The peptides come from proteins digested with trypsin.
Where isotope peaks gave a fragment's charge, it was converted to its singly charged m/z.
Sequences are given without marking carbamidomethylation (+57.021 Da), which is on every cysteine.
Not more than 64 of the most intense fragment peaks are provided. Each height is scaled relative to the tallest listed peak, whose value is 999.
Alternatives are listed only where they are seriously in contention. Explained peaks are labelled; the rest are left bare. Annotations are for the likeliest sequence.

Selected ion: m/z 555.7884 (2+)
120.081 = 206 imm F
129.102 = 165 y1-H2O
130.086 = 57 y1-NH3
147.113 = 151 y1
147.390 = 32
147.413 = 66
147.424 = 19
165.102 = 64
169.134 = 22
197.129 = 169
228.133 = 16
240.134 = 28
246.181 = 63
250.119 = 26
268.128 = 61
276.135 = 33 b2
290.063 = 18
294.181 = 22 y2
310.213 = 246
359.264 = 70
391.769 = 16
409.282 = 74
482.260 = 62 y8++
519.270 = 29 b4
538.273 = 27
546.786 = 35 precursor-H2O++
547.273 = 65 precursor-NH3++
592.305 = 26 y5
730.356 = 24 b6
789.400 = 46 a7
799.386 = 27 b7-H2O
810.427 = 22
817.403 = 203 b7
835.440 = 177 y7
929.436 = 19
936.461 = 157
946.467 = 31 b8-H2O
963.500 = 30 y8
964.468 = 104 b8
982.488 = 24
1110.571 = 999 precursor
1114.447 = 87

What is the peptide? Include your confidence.
FQSRPNSFK (0.99)

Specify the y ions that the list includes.
y1, y2, y5, y7 and y8.

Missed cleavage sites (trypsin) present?
None present.

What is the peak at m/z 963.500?
The peak at m/z 963.500 belongs to y8, i.e. the last 8 residues (QSRPNSFK), charge 1+.

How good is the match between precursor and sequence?
The error is +0.4 ppm relative to the theoretical m/z of 555.7882.